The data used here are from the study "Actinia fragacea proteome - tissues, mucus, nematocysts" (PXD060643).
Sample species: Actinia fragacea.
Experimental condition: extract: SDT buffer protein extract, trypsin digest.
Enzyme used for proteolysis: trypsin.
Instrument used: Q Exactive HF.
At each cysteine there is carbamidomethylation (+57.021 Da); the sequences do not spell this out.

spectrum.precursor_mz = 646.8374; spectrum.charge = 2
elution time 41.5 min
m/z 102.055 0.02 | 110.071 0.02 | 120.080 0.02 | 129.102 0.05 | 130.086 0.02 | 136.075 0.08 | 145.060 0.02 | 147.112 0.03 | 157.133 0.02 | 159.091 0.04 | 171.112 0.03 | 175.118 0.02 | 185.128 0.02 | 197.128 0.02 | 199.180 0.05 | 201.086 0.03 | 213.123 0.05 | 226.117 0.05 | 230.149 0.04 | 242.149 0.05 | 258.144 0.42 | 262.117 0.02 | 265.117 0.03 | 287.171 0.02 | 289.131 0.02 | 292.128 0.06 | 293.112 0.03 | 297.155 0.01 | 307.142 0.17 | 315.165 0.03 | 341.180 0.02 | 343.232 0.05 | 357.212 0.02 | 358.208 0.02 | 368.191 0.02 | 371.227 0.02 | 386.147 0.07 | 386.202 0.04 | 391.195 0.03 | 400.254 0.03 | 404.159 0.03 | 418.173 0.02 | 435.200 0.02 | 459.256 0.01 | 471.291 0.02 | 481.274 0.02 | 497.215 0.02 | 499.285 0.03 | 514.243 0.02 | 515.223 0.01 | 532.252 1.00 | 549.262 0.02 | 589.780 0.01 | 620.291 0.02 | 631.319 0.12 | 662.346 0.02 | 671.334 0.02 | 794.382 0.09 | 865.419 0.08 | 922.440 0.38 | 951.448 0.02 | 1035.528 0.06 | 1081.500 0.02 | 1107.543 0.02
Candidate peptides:
- SGLIGAYVPQCK, high
Modifications: only the fixed ones
Molecular formula: C57H93N15O17S
Error: +0.6 ppm
Explained intensity: 81%
Bond coverage: 10 of 11
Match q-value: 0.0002
Source protein: Equistatin (LOC116298417, A0A6P8I4D9)
Neutral mass: 1291.660 Da
Peak assignments: y1-H2O at 129.102, y1-NH3 at 130.086, Y immonium at 136.075, b2 at 145.060, y1 at 147.112, int. GL at 171.112, int. VP at 197.128, int. PQ at 226.117, a3 at 230.149, int. IGA at 242.149, b3 at 258.144, y2-H2O at 289.131, int. GAY at 292.128, y2 at 307.142, a4 at 343.232, b4 at 371.227, int. PQC at 386.147, int. GAYV at 391.195, y3-NH3 at 418.173, y3 at 435.200, a6 at 471.291, b6-H2O at 481.274, b6 at 499.285, y4-H2O at 514.243, y4-NH3 at 515.223, y4 at 532.252, y5 at 631.319, b7 at 662.346, y6 at 794.382, y7 at 865.419, y8 at 922.440, y9 at 1035.528